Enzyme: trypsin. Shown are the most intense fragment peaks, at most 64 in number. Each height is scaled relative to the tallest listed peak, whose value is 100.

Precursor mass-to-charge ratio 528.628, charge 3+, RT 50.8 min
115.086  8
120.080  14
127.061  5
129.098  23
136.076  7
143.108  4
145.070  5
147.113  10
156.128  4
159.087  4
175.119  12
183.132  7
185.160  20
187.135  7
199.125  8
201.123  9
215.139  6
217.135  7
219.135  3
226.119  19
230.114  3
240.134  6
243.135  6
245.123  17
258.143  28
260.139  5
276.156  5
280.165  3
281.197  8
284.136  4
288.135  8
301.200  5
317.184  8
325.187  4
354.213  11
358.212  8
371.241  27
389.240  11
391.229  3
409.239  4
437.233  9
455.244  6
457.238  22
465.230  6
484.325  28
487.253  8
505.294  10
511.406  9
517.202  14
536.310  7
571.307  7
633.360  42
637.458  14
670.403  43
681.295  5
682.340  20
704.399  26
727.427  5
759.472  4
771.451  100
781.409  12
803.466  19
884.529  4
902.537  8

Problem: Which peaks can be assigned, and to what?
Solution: 147.11 = y1 +K; 276.16 = y2 +E; 389.24 = y3 +L; 536.31 = y4 +F; 633.36 = y5 +P; 317.18 = y5 2+; 704.40 = y6 +A; 803.47 = y7 +V; 902.54 = y8 +V; 682.34 = b6; 781.41 = b7 +V; 258.14 = y2-H2O; 884.53 = y8-H2O; 325.19 = internal-PQV; 358.21 = internal-PFL; 487.25 = internal-PFLE; 120.08 = immonium F

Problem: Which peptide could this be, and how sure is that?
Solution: LVEDPQVVAPFLEK (prob. 99%)

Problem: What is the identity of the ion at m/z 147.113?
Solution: The peak at m/z 147.113 comes from y1, that is, the last residue (K), charge 1+.

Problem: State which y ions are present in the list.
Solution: y1, y2, y3, y4, y5, y6, y7 and y8.

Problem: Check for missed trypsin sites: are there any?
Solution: Zero.